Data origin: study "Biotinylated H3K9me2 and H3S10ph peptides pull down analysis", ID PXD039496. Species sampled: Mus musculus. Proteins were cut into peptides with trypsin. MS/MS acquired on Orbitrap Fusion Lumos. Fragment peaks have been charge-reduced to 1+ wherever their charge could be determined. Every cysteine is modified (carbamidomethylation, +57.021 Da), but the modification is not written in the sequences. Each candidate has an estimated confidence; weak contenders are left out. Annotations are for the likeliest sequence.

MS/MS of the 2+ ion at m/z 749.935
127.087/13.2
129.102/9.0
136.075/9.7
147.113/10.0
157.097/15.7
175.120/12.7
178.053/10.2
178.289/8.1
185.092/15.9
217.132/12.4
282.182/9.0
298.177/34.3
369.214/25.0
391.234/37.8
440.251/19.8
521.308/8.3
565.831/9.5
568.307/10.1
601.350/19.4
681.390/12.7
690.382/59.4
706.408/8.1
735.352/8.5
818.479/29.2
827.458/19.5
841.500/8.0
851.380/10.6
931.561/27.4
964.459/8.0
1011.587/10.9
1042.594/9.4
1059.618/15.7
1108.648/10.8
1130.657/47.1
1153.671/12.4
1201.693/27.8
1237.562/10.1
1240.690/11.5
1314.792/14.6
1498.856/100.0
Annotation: 147.113 (y1); 391.234 (y3); 690.382 (y6); 818.479 (y7); 931.561 (y8); 1059.618 (y9); 1130.657 (y10); 565.831 (y10 2+); 1201.693 (y11); 601.350 (y11 2+); 185.092 (b2); 298.177 (b3); 369.214 (b4); 440.251 (b5); 568.307 (b6); 681.390 (b7); 129.102 (y1-H2O); 1042.594 (y9-NH3); 521.308 (y9-H2O 2+); 157.097 (a2); 1498.856 (prec); 282.182 (internal PLA)
Candidate peptides:
* SPLAAQLKPTTPFK	confident
Formula: C70H115N17O19
Share of listed intensity explained: 73%
Cleavages seen: 9 of 13
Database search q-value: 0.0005
From protein: Putative helicase MOV-10 (Mov10, P23249)
Position in protein: 244-257
Neutral mass: 1497.855 Da
Order not shown by the fragments: S1-P2, P9-T11, P12-F13